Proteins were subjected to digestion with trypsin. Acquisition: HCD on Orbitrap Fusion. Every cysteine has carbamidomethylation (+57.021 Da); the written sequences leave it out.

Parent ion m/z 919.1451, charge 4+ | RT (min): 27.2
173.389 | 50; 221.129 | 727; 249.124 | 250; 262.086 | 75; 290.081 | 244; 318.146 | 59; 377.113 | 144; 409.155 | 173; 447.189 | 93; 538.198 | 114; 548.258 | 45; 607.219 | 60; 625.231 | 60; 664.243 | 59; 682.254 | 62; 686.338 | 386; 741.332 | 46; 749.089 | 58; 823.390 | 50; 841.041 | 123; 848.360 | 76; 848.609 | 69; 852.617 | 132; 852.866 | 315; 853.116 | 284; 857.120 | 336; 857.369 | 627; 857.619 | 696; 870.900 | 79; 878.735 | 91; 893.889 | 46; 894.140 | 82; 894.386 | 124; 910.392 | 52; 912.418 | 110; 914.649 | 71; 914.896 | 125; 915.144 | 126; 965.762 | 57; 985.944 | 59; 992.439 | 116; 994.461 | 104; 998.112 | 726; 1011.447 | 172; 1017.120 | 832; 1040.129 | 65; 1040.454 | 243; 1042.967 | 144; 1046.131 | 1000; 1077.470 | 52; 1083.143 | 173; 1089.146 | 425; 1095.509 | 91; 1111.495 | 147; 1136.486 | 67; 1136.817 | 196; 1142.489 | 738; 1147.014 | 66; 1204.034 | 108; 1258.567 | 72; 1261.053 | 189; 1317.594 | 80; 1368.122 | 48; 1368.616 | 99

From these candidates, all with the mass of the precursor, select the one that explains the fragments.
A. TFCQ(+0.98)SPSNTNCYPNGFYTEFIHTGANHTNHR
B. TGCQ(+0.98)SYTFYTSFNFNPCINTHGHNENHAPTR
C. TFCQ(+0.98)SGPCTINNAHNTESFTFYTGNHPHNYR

C (TFCQ(+0.98)SGPCTINNAHNTESFTFYTGNHPHNYR). Matching b and y ions: 8 for A, 0 for B and 30 for C.

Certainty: 0.99
Identified fragments: {"a2": 221.129, "b2": 249.124, "int CT": 262.086, "int CQ(+0.98)": 290.081, "int CQ(+0.98)S": 377.113, "b3": 409.155, "b4": 538.198, "y9^2+": 548.258, "b5-H2O": 607.219, "b5": 625.231, "b6-H2O": 664.243, "b6": 682.254, "y5": 686.338, "y18^3+": 741.332, "y6": 823.390, "y21^3+": 841.041, "y29^4+": 857.120, "y29^4+ isotope": 857.369, "y29^4+ 2nd isotope": 857.619, "y14^2+": 870.900, "y22^3+": 878.735, "y30^4+": 893.889, "y30^4+ isotope": 894.140, "y30^4+ 2nd isotope": 894.386, "y23^3+": 912.418, "precursor-H2O^4+": 914.649, "precursor-NH3^4+": 914.896, "precursor-NH3^4+ isotope": 915.144, "y24^3+": 965.762, "y16^2+": 985.944, "y8": 994.461, "y25^3+": 998.112, "y26^3+": 1017.120, "y17^2+": 1042.967, "y27^3+": 1046.131, "y28^3+": 1089.146, "y9": 1095.509, "y18^2+": 1111.495, "y29^3+": 1142.489, "y19^2+": 1147.014, "y20^2+": 1204.034, "y10": 1258.567, "y21^2+": 1261.053, "y22^2+": 1317.594, "y23^2+": 1368.122, "y23^2+ isotope": 1368.616}